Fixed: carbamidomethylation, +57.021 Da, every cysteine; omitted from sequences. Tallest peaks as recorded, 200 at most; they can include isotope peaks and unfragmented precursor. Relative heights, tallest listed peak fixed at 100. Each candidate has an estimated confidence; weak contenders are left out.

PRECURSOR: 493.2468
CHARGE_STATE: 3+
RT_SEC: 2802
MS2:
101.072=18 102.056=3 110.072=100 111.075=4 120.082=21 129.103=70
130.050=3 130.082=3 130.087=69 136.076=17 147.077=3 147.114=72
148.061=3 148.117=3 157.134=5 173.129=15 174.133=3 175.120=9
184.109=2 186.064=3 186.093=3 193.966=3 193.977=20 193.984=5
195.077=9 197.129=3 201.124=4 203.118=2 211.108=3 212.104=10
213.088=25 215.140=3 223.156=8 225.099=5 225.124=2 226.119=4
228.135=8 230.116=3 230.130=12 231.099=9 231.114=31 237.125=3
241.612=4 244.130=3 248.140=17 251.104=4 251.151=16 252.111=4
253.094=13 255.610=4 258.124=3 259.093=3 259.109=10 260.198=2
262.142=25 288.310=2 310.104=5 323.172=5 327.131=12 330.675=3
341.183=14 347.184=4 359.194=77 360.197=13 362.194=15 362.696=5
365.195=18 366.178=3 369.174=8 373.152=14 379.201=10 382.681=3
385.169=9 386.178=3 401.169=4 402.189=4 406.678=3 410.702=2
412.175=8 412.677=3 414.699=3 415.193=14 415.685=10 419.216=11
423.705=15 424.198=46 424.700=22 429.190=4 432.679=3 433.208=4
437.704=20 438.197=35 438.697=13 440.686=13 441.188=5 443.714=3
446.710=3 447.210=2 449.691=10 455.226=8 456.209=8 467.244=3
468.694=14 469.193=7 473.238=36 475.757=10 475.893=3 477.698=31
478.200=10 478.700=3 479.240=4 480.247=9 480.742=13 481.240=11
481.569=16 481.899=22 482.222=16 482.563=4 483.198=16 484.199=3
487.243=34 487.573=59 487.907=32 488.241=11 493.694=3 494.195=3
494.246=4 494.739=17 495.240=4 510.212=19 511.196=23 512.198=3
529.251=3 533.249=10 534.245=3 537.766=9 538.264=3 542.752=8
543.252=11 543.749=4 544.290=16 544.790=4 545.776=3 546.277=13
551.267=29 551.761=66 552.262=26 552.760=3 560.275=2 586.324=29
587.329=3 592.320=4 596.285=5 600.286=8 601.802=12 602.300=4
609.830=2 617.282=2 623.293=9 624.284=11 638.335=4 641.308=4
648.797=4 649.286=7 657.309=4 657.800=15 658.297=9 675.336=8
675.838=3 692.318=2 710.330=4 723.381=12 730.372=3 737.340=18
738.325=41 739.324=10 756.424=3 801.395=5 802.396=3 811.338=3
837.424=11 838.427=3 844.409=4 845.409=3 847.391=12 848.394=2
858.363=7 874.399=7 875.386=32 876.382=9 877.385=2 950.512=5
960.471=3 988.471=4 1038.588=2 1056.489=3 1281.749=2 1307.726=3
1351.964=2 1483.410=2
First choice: QFDHLNHLNPDK
Certainty: near certain, 99%
Competing matches: none
PTMs: none
Molecular formula: C65H96N20O20
Calculated mass: 1476.7110 Da
Precursor mass error: +5.1 ppm
Share of listed intensity explained: 65%
Bond coverage: 11 of 11
Protein: Nucleobindin-2 (NUCB2, P80303)
Taxon: Homo sapiens
Measured neutral mass: 1476.719 Da
Stretches of unproven order: none
Fragment matches:
101.072 a1+
110.072 immonium H
111.075 immonium H iso1
120.082 immonium F
129.103 y1-H2O+
130.087 y1-NH3+
147.114 y1+
148.117 y1+ iso1
184.109 int(NP-CO)
212.104 int(NP)
213.088 int(PD)
223.156 int(HL-CO)
225.099 int(DH-CO)
228.135 int(LN)
237.125 y4++
244.130 y2-H2O+
248.140 a2+
251.151 int(HL)
252.111 int(NH)
253.094 int(DH)
255.610 b4-H2O++
258.124 b2-H2O+
259.109 b2-NH3+
262.142 y2+
327.131 int(NPD)
341.183 y3-H2O+
359.194 y3+
360.197 y3+ iso1
362.194 y6++
362.696 y6++ iso1
365.195 int(HLN)
366.178 int(DHL)
369.174 b6-H2O++
373.152 b3-H2O+
410.702 y7-NH3++
419.216 y7++
437.704 b7-H2O++
438.197 b7-NH3++
438.697 b7-NH3++ iso1
446.710 b7++
447.210 b7++ iso1
455.226 y4-H2O+
456.209 y4-NH3+
467.244 y8-NH3++
473.238 y4+
475.757 y8++
479.240 int(NHLN)
487.243 p-H2O+++
487.573 p-NH3+++
487.907 p-NH3+++ iso1
488.241 p-NH3+++ iso2
510.212 b4-H2O+
511.196 b4-NH3+
512.198 b4-NH3+ iso1
544.290 y9++
544.790 y9++ iso1
551.267 b9-H2O++
551.761 b9-NH3++
552.262 b9-NH3++ iso1
552.760 b9-NH3++ iso2
560.275 b9++
586.324 y5+
587.329 y5+ iso1
600.286 b10-NH3++
601.802 y10++
602.300 y10++ iso1
623.293 b5-H2O+
624.284 b5-NH3+
641.308 b5+
657.309 b11-H2O++
657.800 b11-NH3++
658.297 b11-NH3++ iso1
675.336 y11++
675.838 y11++ iso1
723.381 y6+
737.340 b6-H2O+
738.325 b6-NH3+
739.324 b6-NH3+ iso1
837.424 y7+
838.427 y7+ iso1
874.399 b7-H2O+
875.386 b7-NH3+
876.382 b7-NH3+ iso1
877.385 b7-NH3+ iso2
950.512 y8+
988.471 b8-NH3+

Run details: Source organism: Homo sapiens. Protease used: trypsin. Fragmented using HCD.